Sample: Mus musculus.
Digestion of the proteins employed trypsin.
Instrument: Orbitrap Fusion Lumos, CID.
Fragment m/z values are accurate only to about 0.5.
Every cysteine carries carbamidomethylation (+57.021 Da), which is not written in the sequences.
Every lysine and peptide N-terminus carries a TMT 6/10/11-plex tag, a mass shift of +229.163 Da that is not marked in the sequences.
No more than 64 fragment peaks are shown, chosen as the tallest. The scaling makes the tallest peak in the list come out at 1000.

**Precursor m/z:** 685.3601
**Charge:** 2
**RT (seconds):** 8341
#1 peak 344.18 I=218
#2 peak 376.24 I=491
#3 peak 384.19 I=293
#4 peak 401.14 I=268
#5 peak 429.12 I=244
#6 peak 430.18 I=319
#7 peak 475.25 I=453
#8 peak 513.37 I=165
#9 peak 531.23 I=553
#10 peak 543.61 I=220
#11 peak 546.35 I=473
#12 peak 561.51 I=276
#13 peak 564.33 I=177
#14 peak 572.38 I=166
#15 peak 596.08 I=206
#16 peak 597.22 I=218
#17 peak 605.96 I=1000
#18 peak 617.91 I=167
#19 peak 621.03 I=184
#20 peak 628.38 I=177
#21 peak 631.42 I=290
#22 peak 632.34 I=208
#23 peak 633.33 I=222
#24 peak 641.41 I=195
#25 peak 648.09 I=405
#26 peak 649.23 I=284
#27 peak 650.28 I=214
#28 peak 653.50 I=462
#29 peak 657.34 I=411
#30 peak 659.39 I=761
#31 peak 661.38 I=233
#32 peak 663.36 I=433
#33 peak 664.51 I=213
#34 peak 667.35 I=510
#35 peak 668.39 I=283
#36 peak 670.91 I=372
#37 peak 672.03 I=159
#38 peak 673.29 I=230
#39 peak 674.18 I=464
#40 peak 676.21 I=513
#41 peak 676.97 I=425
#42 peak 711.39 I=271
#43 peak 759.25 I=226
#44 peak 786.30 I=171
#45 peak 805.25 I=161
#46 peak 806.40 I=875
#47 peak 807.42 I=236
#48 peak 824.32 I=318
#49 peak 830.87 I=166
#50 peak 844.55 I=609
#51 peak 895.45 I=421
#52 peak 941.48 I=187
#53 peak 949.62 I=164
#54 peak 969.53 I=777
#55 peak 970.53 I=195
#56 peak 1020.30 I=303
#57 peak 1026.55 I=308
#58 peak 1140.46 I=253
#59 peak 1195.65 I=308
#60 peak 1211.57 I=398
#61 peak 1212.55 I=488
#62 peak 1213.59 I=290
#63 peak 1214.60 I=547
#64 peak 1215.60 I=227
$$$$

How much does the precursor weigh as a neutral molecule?
1368.706 Da [(m/z − 1.00728) × 2].

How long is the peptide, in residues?
9 residues long.

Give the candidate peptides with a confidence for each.
NMALFYPER 99%

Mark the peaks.
806.40 b5 | 969.53 b6 | 659.39 b4 | 676.21 parent-H2O^2+ | 546.35 b3 | 475.25 b2 | 895.45 y7 | 824.32 y6 | 1026.55 y8 | 1195.65 b8 | 384.19 y3-NH3 | 631.42 a4 | 711.39 y5 | 401.14 y3 | 344.18 b1 | 641.41 b4-H2O | 970.53 b6 M+1 | 941.48 a6 | 564.33 y4

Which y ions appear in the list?
y3, y4, y5, y6, y7 and y8.

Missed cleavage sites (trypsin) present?
The peptide contains none.